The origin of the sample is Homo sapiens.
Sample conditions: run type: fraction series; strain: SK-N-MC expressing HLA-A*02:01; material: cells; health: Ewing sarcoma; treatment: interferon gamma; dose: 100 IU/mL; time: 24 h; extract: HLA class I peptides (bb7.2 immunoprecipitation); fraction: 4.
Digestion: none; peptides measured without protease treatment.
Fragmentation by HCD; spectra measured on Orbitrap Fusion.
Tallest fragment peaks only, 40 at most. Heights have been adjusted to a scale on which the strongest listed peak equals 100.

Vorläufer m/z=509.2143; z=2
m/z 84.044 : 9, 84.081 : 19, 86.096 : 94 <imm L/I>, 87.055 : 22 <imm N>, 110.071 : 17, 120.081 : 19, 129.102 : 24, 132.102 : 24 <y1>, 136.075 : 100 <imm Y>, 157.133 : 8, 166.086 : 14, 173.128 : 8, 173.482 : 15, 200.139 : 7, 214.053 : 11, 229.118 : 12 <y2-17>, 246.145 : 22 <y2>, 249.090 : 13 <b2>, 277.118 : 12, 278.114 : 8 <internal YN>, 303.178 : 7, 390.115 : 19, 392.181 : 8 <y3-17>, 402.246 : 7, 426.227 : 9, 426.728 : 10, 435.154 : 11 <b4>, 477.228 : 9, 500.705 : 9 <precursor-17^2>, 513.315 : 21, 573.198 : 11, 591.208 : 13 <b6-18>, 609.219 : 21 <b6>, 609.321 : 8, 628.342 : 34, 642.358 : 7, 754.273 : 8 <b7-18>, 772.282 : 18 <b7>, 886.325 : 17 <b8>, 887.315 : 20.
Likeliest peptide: TM(+15.99)ADSSYNL
Confidence: very strong
Competing matches: none in contention
Chemical formula: C41H64N10O18S; Calculated mass: 1016.4121 Da; Share of listed intensity explained: 55%; Taxon: Homo sapiens; Measured neutral mass: 1016.414 Da; Residues whose order the peaks leave open: T1-M2, A3-D4